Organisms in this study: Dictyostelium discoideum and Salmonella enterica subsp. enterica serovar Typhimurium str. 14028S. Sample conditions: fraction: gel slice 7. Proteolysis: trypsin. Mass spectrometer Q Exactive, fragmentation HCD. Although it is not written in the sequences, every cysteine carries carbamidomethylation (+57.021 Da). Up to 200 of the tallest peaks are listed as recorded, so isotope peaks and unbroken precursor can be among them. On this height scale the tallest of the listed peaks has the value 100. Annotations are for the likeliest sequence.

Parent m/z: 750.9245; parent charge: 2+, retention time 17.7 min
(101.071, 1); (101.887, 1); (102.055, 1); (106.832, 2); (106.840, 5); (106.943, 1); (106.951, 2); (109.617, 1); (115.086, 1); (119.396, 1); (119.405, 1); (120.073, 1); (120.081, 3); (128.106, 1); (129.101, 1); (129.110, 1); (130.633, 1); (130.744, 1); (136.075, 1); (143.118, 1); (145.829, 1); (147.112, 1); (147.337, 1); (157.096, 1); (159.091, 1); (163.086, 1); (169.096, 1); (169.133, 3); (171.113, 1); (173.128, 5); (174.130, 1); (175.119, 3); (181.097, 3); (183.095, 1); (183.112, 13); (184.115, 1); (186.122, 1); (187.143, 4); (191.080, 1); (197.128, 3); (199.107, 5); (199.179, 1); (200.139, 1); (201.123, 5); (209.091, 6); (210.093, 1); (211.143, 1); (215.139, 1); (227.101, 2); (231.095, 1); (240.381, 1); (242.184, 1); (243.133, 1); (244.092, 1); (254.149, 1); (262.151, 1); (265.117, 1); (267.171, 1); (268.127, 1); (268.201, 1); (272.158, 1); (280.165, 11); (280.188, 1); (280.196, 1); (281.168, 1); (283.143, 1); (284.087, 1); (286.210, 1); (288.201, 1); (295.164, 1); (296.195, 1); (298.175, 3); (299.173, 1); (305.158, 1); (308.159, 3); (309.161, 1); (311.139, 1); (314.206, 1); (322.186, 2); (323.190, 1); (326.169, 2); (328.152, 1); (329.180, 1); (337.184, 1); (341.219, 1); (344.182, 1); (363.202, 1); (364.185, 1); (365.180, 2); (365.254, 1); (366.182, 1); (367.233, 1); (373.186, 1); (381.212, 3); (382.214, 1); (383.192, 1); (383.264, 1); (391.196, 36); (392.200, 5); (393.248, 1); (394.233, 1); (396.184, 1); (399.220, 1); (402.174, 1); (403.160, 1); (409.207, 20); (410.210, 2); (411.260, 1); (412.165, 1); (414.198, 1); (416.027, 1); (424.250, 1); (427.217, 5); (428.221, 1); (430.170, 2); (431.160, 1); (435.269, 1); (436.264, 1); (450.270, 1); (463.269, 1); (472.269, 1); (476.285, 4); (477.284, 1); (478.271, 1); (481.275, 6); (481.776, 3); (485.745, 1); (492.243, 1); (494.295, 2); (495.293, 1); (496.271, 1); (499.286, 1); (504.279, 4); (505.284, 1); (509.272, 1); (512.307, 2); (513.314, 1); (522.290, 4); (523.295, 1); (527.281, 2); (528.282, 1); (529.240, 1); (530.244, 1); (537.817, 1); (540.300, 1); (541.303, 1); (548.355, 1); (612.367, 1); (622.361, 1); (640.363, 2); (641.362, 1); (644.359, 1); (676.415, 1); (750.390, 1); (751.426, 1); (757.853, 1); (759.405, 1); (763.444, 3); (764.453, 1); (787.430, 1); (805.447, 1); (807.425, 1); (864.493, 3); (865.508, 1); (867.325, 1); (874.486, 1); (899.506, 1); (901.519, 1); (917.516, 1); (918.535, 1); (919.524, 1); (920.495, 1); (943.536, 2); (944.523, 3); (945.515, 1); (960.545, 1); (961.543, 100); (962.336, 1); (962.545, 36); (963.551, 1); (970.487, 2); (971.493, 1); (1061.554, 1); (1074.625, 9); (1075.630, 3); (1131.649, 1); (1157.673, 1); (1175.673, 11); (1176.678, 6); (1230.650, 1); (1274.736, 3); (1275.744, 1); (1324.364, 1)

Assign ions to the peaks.
| m/z | ion |
|---|---|
| 175.12 | y1 |
| 322.19 | y2 |
| 435.27 | y3 |
| 548.36 | y4 |
| 676.42 | y5 |
| 763.44 | y6 |
| 864.49 | y7 |
| 961.54 | y8 |
| 481.28 | y8 2+ |
| 1074.63 | y9 |
| 537.82 | y9 2+ |
| 1175.67 | y10 |
| 1274.74 | y11 |
| 227.10 | b2 |
| 326.17 | b3 |
| 427.22 | b4 |
| 540.30 | b5 |
| 305.16 | y2-NH3 |
| 943.54 | y8-H2O |
| 944.52 | y8-NH3 |
| 472.27 | y8-H2O 2+ |
| 1157.67 | y10-H2O |
| 209.09 | b2-H2O |
| 308.16 | b3-H2O |
| 409.21 | b4-H2O |
| 522.29 | b5-H2O |
| 807.43 | b8-H2O |
| 102.06 | a1 |
| 199.11 | a2 |
| 298.18 | a3 |
| 399.22 | a4 |
| 512.31 | a5 |
| 169.13 | int PV-CO |
| 173.13 | int VT-CO |
| 183.11 | int VT-H2O |
| 187.14 | int TI-CO |
| 197.13 | int PV |
| 201.12 | int VT |
| 211.14 | int IP |
| 215.14 | int TI |
| 296.20 | int VTI-H2O |
| 314.21 | int VTI |
| 329.18 | int SQL |
| 411.26 | int PVTI |
| 414.20 | int PTSQ |
| 527.28 | int PTSQL |
| 640.36 | int PTSQLI |
| 101.07 | imm(Q) |
| 120.08 | imm(F) |
| 174.13 | int VT-CO 13C |
| 184.12 | int VT-H2O 13C |
| 210.09 | b2-H2O 13C |
| 309.16 | b3-H2O 13C |
| 323.19 | y2 13C |
| 410.21 | b4-H2O 13C |
| 428.22 | b4 13C |
| 481.78 | y8 2+ 13C |
| 513.31 | a5 13C |
| 523.30 | b5-H2O 13C |
| 528.28 | int PTSQL 13C |
| 541.30 | b5 13C |
| 641.36 | int PTSQLI 13C |
| 764.45 | y6 13C |
| 962.55 | y8 13C |
| 963.55 | y8 13C2 |
| 1075.63 | y9 13C |
| 1176.68 | y10 13C |
| 1275.74 | y11 13C |

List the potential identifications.
EPVTIPTSQLIFR (prob. 0.99)

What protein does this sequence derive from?
Enoyl-[acyl-carrier-protein] reductase, mitochondrial (mecr, Q54YT4, Dictyostelium discoideum), residues 267 to 279.

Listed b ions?
b2, b3, b4 and b5.